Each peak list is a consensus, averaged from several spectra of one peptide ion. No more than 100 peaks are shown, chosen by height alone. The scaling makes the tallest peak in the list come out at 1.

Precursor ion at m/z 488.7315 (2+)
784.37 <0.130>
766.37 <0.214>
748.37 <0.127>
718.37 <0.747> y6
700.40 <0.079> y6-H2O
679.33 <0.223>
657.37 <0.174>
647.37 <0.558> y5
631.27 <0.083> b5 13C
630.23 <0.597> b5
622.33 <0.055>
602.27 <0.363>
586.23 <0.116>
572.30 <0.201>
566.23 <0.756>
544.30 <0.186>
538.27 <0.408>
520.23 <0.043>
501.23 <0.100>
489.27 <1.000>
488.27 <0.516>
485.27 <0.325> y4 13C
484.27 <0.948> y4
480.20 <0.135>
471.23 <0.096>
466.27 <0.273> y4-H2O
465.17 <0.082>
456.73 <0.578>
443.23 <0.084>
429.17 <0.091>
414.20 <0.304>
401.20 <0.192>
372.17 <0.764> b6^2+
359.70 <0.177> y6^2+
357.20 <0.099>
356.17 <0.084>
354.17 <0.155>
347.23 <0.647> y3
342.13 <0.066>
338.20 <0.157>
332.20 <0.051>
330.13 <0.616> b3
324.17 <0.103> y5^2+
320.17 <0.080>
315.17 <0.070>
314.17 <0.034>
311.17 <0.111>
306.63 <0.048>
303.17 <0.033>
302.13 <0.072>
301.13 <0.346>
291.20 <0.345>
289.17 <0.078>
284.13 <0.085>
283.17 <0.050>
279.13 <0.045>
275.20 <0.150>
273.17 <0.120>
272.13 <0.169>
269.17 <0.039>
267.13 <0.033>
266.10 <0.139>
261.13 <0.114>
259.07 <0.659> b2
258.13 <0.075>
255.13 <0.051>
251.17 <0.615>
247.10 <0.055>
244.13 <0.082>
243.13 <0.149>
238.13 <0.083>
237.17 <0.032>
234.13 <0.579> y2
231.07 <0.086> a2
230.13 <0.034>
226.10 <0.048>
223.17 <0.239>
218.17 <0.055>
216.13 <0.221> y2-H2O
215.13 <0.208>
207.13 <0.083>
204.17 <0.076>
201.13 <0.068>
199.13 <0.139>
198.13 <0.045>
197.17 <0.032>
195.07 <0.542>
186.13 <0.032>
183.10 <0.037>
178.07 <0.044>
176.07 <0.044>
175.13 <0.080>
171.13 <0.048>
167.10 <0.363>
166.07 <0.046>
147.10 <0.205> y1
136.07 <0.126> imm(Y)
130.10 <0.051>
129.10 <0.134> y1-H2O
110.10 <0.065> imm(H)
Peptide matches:
  E[Glu->pyro-Glu]M[Oxidation]AYHLSK [0.99]
PTMs: cyclisation to pyroglutamate on E1 and oxidation on M2; Monoisotopic mass: 975.4484 Da; Explained intensity: 39%; Bond coverage: 6 of 7; Protein: 11-beta-hydroxysteroid dehydrogenase 1 (Hsd11b1, P16232); Position in protein: 45-52

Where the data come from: Sample origin: Rattus norvegicus. The technique used to fragment the peptides was CID. The fragment scans are low resolution (about ±0.5 m/z).